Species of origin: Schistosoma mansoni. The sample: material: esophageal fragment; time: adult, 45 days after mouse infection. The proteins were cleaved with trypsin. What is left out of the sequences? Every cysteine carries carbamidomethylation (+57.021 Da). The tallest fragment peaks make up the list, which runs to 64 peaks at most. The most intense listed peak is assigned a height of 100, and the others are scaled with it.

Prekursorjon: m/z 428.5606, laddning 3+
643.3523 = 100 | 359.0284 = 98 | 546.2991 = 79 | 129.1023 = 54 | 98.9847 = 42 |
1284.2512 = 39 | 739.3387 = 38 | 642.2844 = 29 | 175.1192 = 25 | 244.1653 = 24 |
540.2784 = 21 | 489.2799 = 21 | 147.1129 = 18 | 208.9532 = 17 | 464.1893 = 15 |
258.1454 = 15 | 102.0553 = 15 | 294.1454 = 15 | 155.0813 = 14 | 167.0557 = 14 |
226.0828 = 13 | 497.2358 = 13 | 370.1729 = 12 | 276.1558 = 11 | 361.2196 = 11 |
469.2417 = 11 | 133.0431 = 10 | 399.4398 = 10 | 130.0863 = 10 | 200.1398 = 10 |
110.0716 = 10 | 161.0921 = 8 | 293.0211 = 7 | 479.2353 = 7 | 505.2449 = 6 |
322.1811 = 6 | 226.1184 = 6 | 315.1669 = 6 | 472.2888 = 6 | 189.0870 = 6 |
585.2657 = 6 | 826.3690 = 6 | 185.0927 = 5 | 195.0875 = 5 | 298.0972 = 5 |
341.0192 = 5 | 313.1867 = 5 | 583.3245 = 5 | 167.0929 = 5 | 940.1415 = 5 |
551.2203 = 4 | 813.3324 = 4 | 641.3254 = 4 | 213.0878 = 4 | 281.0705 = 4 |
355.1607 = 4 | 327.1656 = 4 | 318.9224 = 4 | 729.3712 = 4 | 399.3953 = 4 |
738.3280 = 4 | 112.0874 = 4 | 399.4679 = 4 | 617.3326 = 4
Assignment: AKDPGATPGQSVR (0.99)
Chemical formula: C53H90N18O19 | Neutral mass: 1282.660 Da | Stretches of unproven order: A1-K2, P4-G5, S11-V12
Annotation:
643.3523 = 100 y6 | 359.0284 = 98 ? | 546.2991 = 79 y5 | 129.1023 = 54 ? | 98.9847 = 42 ? |
1284.2512 = 39 ? | 739.3387 = 38 ? | 642.2844 = 29 ? | 175.1192 = 25 y1 | 244.1653 = 24 ? |
540.2784 = 21 b6 | 489.2799 = 21 y4 | 147.1129 = 18 ? | 208.9532 = 17 ? | 464.1893 = 15 ? |
258.1454 = 15 ? | 102.0553 = 15 ? | 294.1454 = 15 ? | 155.0813 = 14 ? | 167.0557 = 14 ? |
226.0828 = 13 ? | 497.2358 = 13 b11-NH3 2+ | 370.1729 = 12 int(PGQS) | 276.1558 = 11 ? | 361.2196 = 11 y3 |
469.2417 = 11 b5 | 133.0431 = 10 ? | 399.4398 = 10 ? | 130.0863 = 10 ? | 200.1398 = 10 b2 |
110.0716 = 10 ? | 161.0921 = 8 ? | 293.0211 = 7 ? | 479.2353 = 7 ? | 505.2449 = 6 ? |
322.1811 = 6 y6 2+ | 226.1184 = 6 b5-H2O 2+ | 315.1669 = 6 b3 | 472.2888 = 6 ? | 189.0870 = 6 ? |
585.2657 = 6 ? | 826.3690 = 6 ? | 185.0927 = 5 ? | 195.0875 = 5 ? | 298.0972 = 5 ? |
341.0192 = 5 ? | 313.1867 = 5 ? | 583.3245 = 5 ? | 167.0929 = 5 ? | 940.1415 = 5 ? |
551.2203 = 4 ? | 813.3324 = 4 ? | 641.3254 = 4 b7 | 213.0878 = 4 ? | 281.0705 = 4 ? |
355.1607 = 4 ? | 327.1656 = 4 int(PGAT) | 318.9224 = 4 ? | 729.3712 = 4 ? | 399.3953 = 4 ? |
738.3280 = 4 ? | 112.0874 = 4 Imm-R-NH3 | 399.4679 = 4 ? | 617.3326 = 4 ?
Further peaks fit a co-eluting peptide: ENITSPGGHDEK [z=3] - 147.1129 = y1 | 276.1558 = y2 | 585.2657 = y5 | 642.2844 = y6 | 739.3387 = y7 | 826.3690 = y8